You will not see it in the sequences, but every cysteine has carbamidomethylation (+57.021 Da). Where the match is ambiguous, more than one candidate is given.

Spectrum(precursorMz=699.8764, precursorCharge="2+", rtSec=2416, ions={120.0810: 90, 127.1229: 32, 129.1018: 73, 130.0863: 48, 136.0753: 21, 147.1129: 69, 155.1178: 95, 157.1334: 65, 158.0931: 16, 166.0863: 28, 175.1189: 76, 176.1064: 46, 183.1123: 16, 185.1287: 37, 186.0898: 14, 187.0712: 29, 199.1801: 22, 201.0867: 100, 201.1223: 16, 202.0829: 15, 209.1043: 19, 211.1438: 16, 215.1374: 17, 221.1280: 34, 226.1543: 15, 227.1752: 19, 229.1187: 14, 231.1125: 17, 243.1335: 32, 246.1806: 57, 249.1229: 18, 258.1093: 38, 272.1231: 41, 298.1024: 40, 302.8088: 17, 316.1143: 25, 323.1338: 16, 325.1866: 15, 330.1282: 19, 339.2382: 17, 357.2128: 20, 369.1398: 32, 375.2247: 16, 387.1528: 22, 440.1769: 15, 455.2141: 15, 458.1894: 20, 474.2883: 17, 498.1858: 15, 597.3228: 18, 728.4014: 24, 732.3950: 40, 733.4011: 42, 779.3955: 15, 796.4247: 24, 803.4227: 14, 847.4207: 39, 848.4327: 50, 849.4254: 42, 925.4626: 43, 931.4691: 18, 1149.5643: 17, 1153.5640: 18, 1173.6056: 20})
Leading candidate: (+26)-KALEEAGAEVEVK, low, 45%
Peak labels:
127.1229 → a1
129.1018 → y1-H2O
130.0863 → y1-NH3
147.1129 → y1
155.1178 → b1
226.1543 → b2
246.1806 → y2
258.1093 → internal-EAG
330.1282 → internal-EEA
339.2382 → b3
357.2128 → y3-H2O
375.2247 → y3
387.1528 → internal-EEAG
474.2883 → y4
597.3228 → b5
779.3955 → b8-NH3
796.4247 → b8
925.4626 → b9
931.4691 → y9
1153.5640 → b11
1173.6056 → y11

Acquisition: Species listed for the study: Candida albicans and Proteus mirabilis HI4320. Experimental condition: strain: HI4320; medium: KBM cell culture medium; treatment: none (unconditioned medium); time: 5 h. The protease used was trypsin. These spectra were measured on Q Exactive HF.